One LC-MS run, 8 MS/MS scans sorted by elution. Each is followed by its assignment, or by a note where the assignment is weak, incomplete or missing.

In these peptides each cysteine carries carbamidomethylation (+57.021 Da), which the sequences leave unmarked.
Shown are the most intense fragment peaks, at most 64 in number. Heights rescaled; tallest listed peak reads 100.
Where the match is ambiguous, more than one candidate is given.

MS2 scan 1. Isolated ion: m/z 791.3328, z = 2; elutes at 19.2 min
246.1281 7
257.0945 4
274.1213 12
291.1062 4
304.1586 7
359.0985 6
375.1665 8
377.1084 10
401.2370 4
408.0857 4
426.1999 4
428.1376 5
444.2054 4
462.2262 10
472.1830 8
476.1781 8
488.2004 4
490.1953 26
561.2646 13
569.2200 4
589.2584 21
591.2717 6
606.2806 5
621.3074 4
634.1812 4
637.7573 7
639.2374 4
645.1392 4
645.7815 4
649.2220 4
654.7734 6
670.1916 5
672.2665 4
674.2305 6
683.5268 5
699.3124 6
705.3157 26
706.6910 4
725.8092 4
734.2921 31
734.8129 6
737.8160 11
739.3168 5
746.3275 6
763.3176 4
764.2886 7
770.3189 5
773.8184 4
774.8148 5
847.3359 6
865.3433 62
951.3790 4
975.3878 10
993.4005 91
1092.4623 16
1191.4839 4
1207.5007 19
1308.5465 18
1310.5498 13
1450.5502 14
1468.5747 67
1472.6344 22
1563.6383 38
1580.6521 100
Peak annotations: y(2) +ER 304.1586; y(4) +GT 462.2262; y(5) +E 591.2717; y(6) +N 705.3157; y(7) +C 865.3433; y(8) +Q 993.4005; y(9) +V 1092.4623; y(10) +D 1207.5007; y(11) +T 1308.5465; y(11)²⁺ 654.7734; y(12) +C 1468.5747; b(2) +IC 274.1213; b(3) +T 375.1665; b(4) +D 490.1953; b(5) +V 589.2584; y(7)-H2O 847.3359; y(8)-H2O 975.3878; y(8)-H2O²⁺ 488.2004; y(11)-H2O²⁺ 645.7815; y(12)-H2O 1450.5502; b(4)-H2O 472.1830; b(6)-H2O 699.3124; a(2) 246.1281; a(5) 561.2646; int CTD-H2O 359.0985; int CTD 377.1084; int TDVQ 444.2054; int CTDV 476.1781
Call: ICTDVQCNEGTER
Match confidence: confident, 99%
Lower-ranked matches: none close
Error: -3.1 ppm | Explained intensity: 58%

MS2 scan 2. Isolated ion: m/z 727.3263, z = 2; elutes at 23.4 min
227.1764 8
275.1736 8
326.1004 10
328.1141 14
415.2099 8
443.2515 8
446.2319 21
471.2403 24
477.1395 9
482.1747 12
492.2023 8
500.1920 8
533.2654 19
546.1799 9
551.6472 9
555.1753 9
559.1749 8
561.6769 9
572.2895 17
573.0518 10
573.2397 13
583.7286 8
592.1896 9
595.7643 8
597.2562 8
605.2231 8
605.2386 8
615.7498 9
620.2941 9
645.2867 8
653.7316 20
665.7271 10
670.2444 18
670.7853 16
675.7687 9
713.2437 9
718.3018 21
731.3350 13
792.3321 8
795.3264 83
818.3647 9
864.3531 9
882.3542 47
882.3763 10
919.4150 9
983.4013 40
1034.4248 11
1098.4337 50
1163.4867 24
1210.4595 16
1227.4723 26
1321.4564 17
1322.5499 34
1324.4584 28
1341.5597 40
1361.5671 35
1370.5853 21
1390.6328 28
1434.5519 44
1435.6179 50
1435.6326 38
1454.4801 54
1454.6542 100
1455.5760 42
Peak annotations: y(4) 446.2319; y(5) +S 533.2654; y(7) +DM(ox) 795.3264; y(8) +S 882.3542; y(9) +T 983.4013; y(9)²⁺ 492.2023; y(10) +D 1098.4337; y(11) +E 1227.4723; y(12)²⁺ +L 670.7853; b(2) +LL 227.1764; b(4) +ED 471.2403; b(5) +T 572.2895; y(8)-CH4SO 818.3647; y(8)-H2O 864.3531; y(11)-NH3 1210.4595; y(11)-H2O²⁺ 605.2386; y(12)-H2O 1322.5499
Call: LLEDTSDM(ox)SAAER
Match confidence: confident, 99%
Lower-ranked matches: none close
Error: -1.5 ppm | Explained intensity: 33%

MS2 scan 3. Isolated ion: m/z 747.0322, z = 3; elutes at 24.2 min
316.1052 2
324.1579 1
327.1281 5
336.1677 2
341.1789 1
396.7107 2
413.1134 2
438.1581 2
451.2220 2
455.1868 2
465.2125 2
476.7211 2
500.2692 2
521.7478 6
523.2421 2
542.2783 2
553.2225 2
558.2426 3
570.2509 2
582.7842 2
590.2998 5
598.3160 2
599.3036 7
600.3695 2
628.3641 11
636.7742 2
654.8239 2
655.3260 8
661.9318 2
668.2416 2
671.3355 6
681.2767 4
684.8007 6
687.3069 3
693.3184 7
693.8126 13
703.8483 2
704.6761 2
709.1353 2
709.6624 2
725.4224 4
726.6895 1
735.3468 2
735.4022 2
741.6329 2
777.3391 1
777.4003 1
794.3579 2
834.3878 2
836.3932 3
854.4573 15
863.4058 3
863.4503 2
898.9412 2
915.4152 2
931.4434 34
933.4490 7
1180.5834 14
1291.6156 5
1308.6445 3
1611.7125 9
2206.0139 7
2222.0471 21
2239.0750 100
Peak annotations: y(4) 558.2426; y(5) +I 671.3355; y(5)²⁺ 336.1677; y(6) +Y 834.3878; y(7) +P 931.4434; y(11)²⁺ 693.3184; y(13) +PE 1611.7125; b(5) 628.3641; b(6) +P 725.4224; b(7) +E 854.4573; b(10) +PND 1180.5834; b(11) +Q 1308.6445; b(11)²⁺ 654.8239; y(8)-NH3²⁺ 521.7478; y(11)-NH3²⁺ 684.8007; b(11)-NH3 1291.6156; a(5) 600.3695; prec 2239.0750; int PND 327.1281; int PNDQ 455.1868; int KEEL 500.2692; int PEPND 553.2225
Call: KKEELPEPNDQPYINHCK
Match confidence: probable, 90%
Lower-ranked matches: none close
Error: +0.4 ppm | Explained intensity: 65%

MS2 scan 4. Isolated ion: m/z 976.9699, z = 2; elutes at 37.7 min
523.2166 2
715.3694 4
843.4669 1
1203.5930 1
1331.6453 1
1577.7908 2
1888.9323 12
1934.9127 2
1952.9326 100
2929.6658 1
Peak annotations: y(6) 715.3694; y(7) +K 843.4669; y(11) 1203.5930; y(12) +Q 1331.6453; y(14) +FV 1577.7908; b(4) 523.2166; prec 1952.9326
Call: M(ox)LDFVQGSSEKPQTDVR
Match confidence: probable, 90%
Lower-ranked matches: none close
Error: -2.9 ppm | Explained intensity: 88%

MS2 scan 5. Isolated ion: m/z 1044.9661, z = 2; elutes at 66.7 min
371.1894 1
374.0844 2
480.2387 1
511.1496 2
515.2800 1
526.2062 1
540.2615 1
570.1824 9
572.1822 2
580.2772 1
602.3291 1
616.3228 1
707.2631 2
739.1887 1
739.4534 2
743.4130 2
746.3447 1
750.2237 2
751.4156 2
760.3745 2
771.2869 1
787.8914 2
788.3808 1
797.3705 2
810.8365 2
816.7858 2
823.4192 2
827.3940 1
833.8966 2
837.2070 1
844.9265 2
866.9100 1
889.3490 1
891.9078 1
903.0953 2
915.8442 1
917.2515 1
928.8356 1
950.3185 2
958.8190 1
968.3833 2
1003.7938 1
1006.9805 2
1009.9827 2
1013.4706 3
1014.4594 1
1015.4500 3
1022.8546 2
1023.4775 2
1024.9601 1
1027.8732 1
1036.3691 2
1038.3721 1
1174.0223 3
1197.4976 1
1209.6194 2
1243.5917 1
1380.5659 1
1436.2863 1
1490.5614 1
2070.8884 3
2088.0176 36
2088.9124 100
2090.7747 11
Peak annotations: y(6) 602.3291; y(14)²⁺ 760.3745; y(15)²⁺ +M(ox) 833.8966; b(5) 570.1824; prec 2088.9124
Call: SGYDM(ox)PDTYVENVAGVPMK
Match confidence: possible, 60%
Lower-ranked matches: none close

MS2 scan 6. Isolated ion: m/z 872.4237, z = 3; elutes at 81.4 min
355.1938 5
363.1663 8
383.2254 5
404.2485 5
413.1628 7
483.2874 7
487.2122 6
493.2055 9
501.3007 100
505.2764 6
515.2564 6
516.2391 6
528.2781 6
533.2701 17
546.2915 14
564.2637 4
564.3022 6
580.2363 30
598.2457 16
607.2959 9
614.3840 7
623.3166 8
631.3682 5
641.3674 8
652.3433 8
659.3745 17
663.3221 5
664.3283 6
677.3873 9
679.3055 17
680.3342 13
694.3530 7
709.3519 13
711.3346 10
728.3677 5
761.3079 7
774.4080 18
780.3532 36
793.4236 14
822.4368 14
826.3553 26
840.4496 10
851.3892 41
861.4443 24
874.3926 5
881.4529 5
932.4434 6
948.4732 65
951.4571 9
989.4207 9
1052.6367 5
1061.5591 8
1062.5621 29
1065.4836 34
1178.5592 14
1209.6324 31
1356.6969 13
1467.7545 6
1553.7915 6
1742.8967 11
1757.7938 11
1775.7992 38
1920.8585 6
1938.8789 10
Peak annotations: y(4) 493.2055; y(5) +S 580.2363; y(6) +V 679.3055; y(7) +T 780.3532; y(8) +A 851.3892; y(10) +DV 1065.4836; y(11) +L 1178.5592; y(17) 1775.7992; y(18) +Y 1938.8789; b(5) 564.3022; b(6) +L 677.3873; b(7) +Y 840.4496; y(9)-H2O 932.4434; y(17)-H2O 1757.7938; y(18)-H2O 1920.8585; b(5)-H2O 546.2915; b(6)-H2O 659.3745; b(7)-H2O 822.4368; int PDEA 413.1628; int PDEAGQ 598.2457
Call: YTLSVLYPDEAGQLDVATVSCDAK
Match confidence: probable, 90%
Lower-ranked matches: none close
Error: +0.8 ppm | Explained intensity: 38%
Probably co-isolated: AVSQFFLSSCIPGISK (2+), giving y(4) 404.2485; y(5) 501.3007; b(5) 533.2701; y(6) 614.3840; b(6) 680.3342; b(7) 793.4236; y(8) 861.4443; y(9) 948.4732; y(10) 1061.5591

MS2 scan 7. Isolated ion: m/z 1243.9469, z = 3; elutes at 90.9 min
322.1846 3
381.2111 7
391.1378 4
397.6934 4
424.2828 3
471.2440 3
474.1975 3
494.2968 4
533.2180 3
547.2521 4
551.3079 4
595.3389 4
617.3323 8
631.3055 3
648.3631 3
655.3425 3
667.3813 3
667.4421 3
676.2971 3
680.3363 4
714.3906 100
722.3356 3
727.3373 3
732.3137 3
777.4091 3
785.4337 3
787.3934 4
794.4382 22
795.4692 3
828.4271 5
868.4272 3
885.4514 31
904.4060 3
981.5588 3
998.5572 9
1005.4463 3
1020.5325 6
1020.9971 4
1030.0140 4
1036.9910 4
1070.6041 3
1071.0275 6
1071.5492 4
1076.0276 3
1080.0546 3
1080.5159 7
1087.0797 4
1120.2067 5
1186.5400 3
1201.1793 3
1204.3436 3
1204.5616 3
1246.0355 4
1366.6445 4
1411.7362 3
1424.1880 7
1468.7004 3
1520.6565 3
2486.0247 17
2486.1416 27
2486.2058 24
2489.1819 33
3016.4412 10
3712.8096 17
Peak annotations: y(2) +FR 322.1846; y(5) +PPT 617.3323; y(6) +P 714.3906; y(7) +N 828.4271; y(8) +G 885.4514; y(27)²⁺ 1468.7004; b(4) 381.2111; b(5) +I 494.2968; b(6) +T 595.3389; b(8) +AQ 794.4382; b(10) +PE 1020.5325; b(29) 3016.4412; y(8)-NH3 868.4272; b(7)-H2O 648.3631; b(8)-NH3 777.4091; int CEAI 474.1975
Call: SPPVITAQPESVTTFSADDITLTCEAIGNPPPTFR
Match confidence: probable, 90%
Lower-ranked matches: none close
Error: -1.5 ppm | Explained intensity: 44%

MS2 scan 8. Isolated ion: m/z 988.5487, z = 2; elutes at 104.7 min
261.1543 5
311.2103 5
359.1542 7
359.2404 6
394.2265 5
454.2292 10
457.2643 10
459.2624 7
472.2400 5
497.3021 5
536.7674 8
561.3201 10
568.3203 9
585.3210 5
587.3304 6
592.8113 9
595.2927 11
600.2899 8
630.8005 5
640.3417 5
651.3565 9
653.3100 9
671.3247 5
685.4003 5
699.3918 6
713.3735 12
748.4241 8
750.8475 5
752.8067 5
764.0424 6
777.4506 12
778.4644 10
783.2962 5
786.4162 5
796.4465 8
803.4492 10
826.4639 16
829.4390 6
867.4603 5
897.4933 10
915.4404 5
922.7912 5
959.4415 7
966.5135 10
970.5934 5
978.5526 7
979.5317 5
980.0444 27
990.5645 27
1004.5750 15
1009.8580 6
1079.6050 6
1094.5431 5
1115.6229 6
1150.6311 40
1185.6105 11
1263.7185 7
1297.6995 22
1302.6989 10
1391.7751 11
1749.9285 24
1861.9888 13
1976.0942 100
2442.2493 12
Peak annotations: y(5) 561.3201; y(7) +EI 803.4492; y(8) +Y 966.5135; y(9) +L 1079.6050; y(10) +A 1150.6311; y(11) +L 1263.7185; y(12) +Q 1391.7751; y(16) 1749.9285; b(4) 457.2643; b(6) +GA 585.3210; b(7) +Q 713.3735; b(8) +L 826.4639; b(9) +A 897.4933; b(12) +LYE 1302.6989; y(7)-NH3 786.4162; prec-H2O²⁺ 979.5317; prec-NH3²⁺ 980.0444; prec 1976.0942; int TEGA 359.1542
Call: ILTEGAQLALYEILEATK
Match confidence: confident, 99%
Lower-ranked matches: none close
Error: -2.5 ppm | Explained intensity: 48%

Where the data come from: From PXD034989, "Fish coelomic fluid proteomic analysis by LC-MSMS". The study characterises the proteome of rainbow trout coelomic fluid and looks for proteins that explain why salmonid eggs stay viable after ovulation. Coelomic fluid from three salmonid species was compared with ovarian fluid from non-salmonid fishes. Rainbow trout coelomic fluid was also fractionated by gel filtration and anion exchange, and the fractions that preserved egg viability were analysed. Digestion protease: trypsin. Instrument used: timsTOF Pro.